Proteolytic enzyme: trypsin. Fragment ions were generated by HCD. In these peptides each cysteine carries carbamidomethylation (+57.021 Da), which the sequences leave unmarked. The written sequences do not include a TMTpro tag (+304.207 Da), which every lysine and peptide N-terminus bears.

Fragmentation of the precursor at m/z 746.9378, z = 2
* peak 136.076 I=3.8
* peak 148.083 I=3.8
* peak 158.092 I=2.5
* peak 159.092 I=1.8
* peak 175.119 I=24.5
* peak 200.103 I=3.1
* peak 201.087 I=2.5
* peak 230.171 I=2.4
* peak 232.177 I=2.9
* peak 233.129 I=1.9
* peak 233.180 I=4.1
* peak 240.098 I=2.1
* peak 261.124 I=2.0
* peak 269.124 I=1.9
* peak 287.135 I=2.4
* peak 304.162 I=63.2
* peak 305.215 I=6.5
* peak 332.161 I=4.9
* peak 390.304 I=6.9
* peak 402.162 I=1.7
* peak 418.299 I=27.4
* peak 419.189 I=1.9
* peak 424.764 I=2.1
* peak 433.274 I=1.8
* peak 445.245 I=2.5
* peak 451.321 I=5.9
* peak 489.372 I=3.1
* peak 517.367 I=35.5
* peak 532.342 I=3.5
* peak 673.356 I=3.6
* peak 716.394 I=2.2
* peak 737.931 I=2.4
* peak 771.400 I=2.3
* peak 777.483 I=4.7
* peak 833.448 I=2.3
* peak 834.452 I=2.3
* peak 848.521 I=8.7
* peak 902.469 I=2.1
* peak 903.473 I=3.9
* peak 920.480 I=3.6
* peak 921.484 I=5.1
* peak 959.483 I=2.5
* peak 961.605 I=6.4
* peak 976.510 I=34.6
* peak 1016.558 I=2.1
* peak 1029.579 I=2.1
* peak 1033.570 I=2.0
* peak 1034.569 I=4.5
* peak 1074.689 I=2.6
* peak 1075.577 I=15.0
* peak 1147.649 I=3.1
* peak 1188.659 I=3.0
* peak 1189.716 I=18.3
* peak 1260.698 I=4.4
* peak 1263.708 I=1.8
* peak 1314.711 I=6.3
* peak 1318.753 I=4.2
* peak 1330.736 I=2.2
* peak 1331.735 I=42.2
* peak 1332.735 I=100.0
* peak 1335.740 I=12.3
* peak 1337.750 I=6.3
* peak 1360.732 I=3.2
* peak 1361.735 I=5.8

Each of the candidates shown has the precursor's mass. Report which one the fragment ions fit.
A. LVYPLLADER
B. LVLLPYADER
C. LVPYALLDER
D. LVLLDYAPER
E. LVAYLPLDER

C; LVPYALLDER. A count of matched b and y ions gives 12 for A, 10 for B, 14 for C, 8 for D and 11 for E.

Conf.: 99%
Assignments: 175.119 (y1), 304.162 (y2), 419.189 (y3), 716.394 (y6), 976.510 (y8), 1075.577 (y9), 418.299 (b1), 517.367 (b2), 777.483 (b4), 848.521 (b5), 961.605 (b6), 1074.689 (b7), 1189.716 (b8), 1318.753 (b9), 158.092 (y1-NH3), 287.135 (y2-NH3), 402.162 (y3-NH3), 959.483 (y8-NH3), 390.304 (a1), 489.372 (a2), 737.931 (prec-H2O(2+)), 233.129 (int(PY-CO)), 261.124 (int(PY)), 332.161 (int(PYA)), 445.245 (int(PYAL)), 673.356 (int(PYALLD)), 136.076 (imm(Y)), 305.215 (intact tag)